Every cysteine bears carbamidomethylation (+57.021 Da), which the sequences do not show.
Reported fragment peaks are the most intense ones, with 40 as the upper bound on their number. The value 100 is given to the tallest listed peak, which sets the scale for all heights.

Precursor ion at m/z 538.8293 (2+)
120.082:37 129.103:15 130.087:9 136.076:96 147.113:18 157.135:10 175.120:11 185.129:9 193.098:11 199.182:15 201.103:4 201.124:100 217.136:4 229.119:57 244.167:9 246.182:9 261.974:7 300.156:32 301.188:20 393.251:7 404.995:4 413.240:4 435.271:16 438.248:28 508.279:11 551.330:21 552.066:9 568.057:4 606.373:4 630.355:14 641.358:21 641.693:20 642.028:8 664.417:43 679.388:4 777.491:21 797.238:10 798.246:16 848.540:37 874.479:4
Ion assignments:
  147.11 y(1)
  244.17 y(2)
  301.19 y(3)
  438.25 y(4)
  551.33 y(5)
  664.42 y(6)
  777.49 y(7)
  848.54 y(8)
  229.12 b(2)
  300.16 b(3)
  413.24 b(4)
  129.10 y(1)-H2O
  130.09 y(1)-NH3
  201.12 a(2)
  157.14 internal LA-CO
  185.13 internal LA
Proposed sequence: DLALLIHGPK
Assignment confidence: 99%
Calculated mass: 1075.6390 Da; Residues the ladder does not order: D1-L2

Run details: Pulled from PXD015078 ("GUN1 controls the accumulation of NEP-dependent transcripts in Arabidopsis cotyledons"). Biological source: Arabidopsis thaliana. Experimental condition: strain: Col-0; genotype: wild type; material: seedlings (cotyledons); treatment: none (no lincomycin); time: 6 days after sowing; extract: soluble protein fraction. The sample was digested using trypsin. Instrument for these spectra: Q Exactive.